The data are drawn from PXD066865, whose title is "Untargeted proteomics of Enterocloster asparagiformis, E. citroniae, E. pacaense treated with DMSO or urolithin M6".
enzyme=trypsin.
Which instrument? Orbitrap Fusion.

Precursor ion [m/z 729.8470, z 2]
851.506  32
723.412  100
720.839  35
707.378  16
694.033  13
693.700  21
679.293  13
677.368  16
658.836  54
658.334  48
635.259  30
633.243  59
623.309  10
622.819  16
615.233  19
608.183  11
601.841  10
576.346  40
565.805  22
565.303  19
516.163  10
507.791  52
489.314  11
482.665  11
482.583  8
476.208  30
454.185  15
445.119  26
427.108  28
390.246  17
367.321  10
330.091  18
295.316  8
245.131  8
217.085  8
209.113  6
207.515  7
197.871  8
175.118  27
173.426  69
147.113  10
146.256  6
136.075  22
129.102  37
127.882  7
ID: (fo)-DADDYKFSVSKR
Estimated probability: 85%
Other candidates: none in contention
Mods: formylation on the N-terminus
Molecular formula: C63H95N17O23
Error: +0.5 ppm
Matched intensity: 55%
Backbone bonds with an ion: 10 of 11
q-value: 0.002
Protein: Cell wall-binding repeat protein (CLOSTASPAR_06705, C0DBP8)
Location: 481-492
Species: [Clostridium] asparagiforme
Precursor neutral mass: 1457.679 Da
Labelled peaks:
723.412 → y6
658.836 → y11++ isotope
507.791 → y8++
658.334 → y11++
576.346 → y5
720.839 → precursor-H2O++
851.506 → y7
427.108 → b4-H2O
175.118 → y1
445.119 → b4
136.075 → imm(Y)
565.805 → y9++ isotope
565.303 → y9++
330.091 → b3
390.246 → y3
622.819 → y10++
489.314 → y4
608.183 → b5